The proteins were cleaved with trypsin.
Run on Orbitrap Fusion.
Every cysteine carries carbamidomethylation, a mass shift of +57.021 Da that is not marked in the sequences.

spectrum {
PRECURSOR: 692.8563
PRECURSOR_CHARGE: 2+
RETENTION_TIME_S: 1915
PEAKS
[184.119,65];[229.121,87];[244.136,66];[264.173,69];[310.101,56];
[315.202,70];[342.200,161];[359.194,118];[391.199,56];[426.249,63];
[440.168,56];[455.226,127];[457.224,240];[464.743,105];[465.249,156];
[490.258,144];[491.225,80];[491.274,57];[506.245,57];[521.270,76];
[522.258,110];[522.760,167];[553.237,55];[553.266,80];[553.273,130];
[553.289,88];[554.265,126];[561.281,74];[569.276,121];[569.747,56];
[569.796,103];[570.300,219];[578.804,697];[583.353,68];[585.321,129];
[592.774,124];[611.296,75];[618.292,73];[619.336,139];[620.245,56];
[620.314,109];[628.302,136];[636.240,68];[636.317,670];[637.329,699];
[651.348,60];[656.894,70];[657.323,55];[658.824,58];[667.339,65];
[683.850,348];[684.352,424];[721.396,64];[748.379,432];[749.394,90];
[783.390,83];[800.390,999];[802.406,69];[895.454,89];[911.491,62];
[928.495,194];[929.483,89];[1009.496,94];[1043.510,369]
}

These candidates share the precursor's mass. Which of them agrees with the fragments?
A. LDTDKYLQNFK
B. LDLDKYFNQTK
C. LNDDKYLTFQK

Option B. The b and y ion matches total 3 for A, 17 for B and 1 for C.

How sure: 0.99
Peak annotations:
| m/z | ion |
|---|---|
| 490.258 | y4 |
| 637.329 | y5 +F |
| 800.390 | y6 +Y |
| 928.495 | y7 +K |
| 464.743 | y7++ |
| 1043.510 | y8 +D |
| 522.258 | y8++ |
| 578.804 | y9++ +L |
| 636.317 | y10++ +D |
| 229.121 | b2 +LD |
| 342.200 | b3 +L |
| 457.224 | b4 +D |
| 585.321 | b5 +K |
| 748.379 | b6 +Y |
| 895.454 | b7 +F |
| 1009.496 | b8 +N |
| 569.276 | b9++ +Q |
| 359.194 | y3-NH3 |
| 569.796 | y9-H2O++ |
| 611.296 | b10-NH3++ |
| 683.850 | prec-H2O++ |
| 684.352 | prec-NH3++ |
| 491.225 | internal-FNQT |
| 553.237 | internal-YFNQ |
| 553.273 | internal-KYFN |